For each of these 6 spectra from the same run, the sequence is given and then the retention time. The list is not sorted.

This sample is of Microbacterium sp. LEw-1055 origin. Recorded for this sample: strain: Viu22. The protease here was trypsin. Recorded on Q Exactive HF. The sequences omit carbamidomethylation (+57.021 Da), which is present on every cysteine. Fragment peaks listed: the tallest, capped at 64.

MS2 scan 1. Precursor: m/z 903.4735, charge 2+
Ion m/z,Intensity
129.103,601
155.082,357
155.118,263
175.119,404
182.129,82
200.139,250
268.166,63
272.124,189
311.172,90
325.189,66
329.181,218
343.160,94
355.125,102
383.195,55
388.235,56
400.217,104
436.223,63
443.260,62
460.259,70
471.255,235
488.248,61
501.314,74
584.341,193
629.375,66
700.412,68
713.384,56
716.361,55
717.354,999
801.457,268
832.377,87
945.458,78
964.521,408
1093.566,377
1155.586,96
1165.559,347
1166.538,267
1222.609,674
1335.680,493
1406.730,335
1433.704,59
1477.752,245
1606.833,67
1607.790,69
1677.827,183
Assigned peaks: 175.119 [y_1], 388.235 [y_4], 501.314 [y_5], 629.375 [y_6], 700.412 [y_7], 801.457 [y_8], 964.521 [y_9], 1093.566 [y_10], 1222.609 [y_11], 1335.680 [y_12], 1406.730 [y_13], 1477.752 [y_14], 1606.833 [y_15], 1677.827 [y_16], 200.139 [b_2], 329.181 [b_3], 400.217 [b_4], 471.255 [b_5], 584.341 [b_6], 713.384 [b_7], 182.129 [b_2-18], 311.172 [b_3-18], 383.195 [b_4-17], 443.260 [a_5], 272.124 [internal AEA], 343.160 [internal AEAA]
Best match: KAEAALEEYTAQLAAAR
Confidence: 99%
Recorded at 68.5 min

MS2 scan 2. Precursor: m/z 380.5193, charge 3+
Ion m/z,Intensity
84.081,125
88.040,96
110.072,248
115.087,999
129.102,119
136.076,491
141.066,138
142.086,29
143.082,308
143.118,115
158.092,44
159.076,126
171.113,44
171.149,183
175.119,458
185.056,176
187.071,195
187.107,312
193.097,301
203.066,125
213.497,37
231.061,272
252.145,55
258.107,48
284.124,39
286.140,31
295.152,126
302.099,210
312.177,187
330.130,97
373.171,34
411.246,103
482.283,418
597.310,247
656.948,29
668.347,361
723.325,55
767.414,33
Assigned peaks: 175.119 [y_1], 312.177 [y_2], 411.246 [y_3], 482.283 [y_4], 597.310 [y_5], 668.347 [y_6], 767.414 [y_7], 143.082 [b_2], 258.107 [b_3], 158.092 [y_1-17], 295.152 [y_2-17], 115.087 [a_2], 143.118 [internal VA-28], 159.076 [internal AD-28], 171.113 [internal VA], 187.071 [internal AD], 203.066 [internal DD-28], 231.061 [internal DD], 286.140 [internal DVA], 302.099 [internal ADD], 330.130 [internal DDV], 88.040 [Imm-D], 110.072 [Imm-H]
Best match: AADDVADAVHR
Confidence: 99%
Recorded at 22.9 min

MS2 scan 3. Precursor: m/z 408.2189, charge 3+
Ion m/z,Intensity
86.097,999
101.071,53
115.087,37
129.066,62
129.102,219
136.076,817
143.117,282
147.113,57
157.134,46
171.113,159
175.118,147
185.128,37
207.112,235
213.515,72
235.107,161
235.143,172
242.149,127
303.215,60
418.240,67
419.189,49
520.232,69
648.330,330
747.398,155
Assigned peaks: 147.113 [y_1], 303.215 [y_2], 418.240 [y_3], 648.330 [y_5], 747.398 [y_6], 129.066 [b_2], 242.149 [b_3], 129.102 [y_1-18], 101.071 [a_2], 143.117 [internal GL-28], 157.134 [internal LA-28], 171.113 [internal GL], 185.128 [internal LA], 207.112 [internal AY-28], 235.107 [internal AY], 86.097 [Imm-L/I], 136.076 [Imm-Y]
Best match: AGLAYVTEDRK
Confidence: 99%
Recorded at 28.5 min

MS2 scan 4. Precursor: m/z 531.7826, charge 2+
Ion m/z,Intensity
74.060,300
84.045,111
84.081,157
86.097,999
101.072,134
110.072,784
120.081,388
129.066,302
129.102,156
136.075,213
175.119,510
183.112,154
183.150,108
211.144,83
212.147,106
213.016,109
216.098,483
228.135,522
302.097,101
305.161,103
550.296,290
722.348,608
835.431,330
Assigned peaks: 175.119 [y_1], 550.296 [y_4], 722.348 [y_6], 835.431 [y_7], 129.066 [b_2], 228.135 [b_3], 305.161 [y_2-17], 101.072 [a_2], 302.097 [internal GDE], 84.045 [Imm-E-18], 86.097 [Imm-L/I], 120.081 [Imm-F]
Best match: GAVLGDEVFR
Confidence: 99%
Recorded at 61.6 min

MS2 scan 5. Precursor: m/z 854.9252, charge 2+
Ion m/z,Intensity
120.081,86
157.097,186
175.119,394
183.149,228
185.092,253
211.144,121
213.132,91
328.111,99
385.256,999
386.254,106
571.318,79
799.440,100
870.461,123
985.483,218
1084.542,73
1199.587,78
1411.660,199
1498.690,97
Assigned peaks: 175.119 [y_1], 385.256 [y_3], 571.318 [y_5], 799.440 [y_7], 870.461 [y_8], 985.483 [y_9], 1084.542 [y_10], 1199.587 [y_11], 1411.660 [y_13], 1498.690 [y_14], 211.144 [b_2], 183.149 [a_2], 157.097 [internal PS-28], 185.092 [internal PS], 328.111 [internal PDD]
Best match: LPSPDDVDALDADPLR
Confidence: 99%
Recorded at 86.5 min

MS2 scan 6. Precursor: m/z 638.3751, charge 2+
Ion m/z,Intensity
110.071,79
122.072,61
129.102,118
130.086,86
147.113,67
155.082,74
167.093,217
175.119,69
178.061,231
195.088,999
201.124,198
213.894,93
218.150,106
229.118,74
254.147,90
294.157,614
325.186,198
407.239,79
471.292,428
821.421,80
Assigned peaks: 147.113 [y_1], 218.150 [y_2], 471.292 [y_5], 195.088 [b_2], 294.157 [b_3], 407.239 [b_4], 325.186 [b_6^2], 129.102 [y_1-18], 130.086 [y_1-17], 201.124 [y_2-17], 167.093 [a_2], 155.082 [internal PG], 254.147 [internal GVP], 110.071 [Imm-H]
Best match: GHVLLEGVPGVAK
Confidence: 99%
Recorded at 51.7 min